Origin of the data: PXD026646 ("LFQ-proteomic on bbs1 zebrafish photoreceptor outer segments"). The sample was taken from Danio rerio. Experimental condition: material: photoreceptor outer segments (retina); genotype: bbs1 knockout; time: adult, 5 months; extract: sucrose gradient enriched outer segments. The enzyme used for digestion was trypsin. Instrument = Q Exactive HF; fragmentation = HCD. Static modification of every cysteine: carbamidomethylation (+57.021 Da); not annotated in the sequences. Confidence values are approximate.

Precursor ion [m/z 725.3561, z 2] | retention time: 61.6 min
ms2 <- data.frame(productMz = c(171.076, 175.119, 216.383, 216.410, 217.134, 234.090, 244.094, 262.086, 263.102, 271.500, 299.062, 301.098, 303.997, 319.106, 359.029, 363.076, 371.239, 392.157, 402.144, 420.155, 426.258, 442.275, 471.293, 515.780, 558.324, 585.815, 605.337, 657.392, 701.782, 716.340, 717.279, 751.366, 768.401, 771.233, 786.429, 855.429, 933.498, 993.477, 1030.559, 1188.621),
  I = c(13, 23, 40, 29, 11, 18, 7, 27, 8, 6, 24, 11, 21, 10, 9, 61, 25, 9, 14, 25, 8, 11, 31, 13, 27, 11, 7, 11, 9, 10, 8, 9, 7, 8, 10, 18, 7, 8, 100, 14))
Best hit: CTGTPFEVSPNLK
Reliability: 0.99
Mass error: +0.5 ppm | Matched intensity: 48% | Bonds covered: 8 of 12 | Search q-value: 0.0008 | Protein: Succinyl-CoA:3-ketoacid-coenzyme A transferase (oxct1a, Q6AZB2) | Residues: 508-520 | Organism: Danio rerio | Measured neutral mass: 1448.698 Da
Labelled peaks: a2 at 234.090, b2 at 262.086, b3-H2O at 301.098, b3 at 319.106, a4 at 392.157, b4-H2O at 402.144, b4 at 420.155, y4 at 471.293, y9++ at 515.780, y5 at 558.324, y11-H2O++ at 585.815, y6 at 657.392, parent-H2O++ at 716.340, y7 at 786.429, y8 at 933.498, y9 at 1030.559, y11 at 1188.621